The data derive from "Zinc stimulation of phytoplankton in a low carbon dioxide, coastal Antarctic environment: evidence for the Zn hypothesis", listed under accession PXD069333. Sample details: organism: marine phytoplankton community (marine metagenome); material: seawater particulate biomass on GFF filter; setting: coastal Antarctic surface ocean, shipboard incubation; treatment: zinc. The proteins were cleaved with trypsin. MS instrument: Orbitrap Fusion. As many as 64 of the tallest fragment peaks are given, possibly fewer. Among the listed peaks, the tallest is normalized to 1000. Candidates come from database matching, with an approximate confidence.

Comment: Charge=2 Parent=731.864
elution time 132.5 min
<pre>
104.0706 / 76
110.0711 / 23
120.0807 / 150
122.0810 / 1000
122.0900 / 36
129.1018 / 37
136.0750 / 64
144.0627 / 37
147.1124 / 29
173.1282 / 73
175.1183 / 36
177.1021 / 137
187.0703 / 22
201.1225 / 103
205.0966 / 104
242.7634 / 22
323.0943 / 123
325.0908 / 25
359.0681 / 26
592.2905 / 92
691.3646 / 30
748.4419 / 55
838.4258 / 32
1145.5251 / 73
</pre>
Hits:
1. GFISGYFVTNTEK, probability 0.99
Chemical formula: C68H99N15O21 | Calculated monoisotopic mass: 1461.7140 Da | Intensity explained: 28% | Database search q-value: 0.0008 | Stretches of unproven order: G1-F2, I3-Y6, T9-E12
Peak annotations:
147.1124	y1
592.2905	y5
691.3646	y6
838.4258	y7
205.0966	b2
129.1018	y1-H2O
177.1021	a2
120.0807	F immonium
136.0750	Y immonium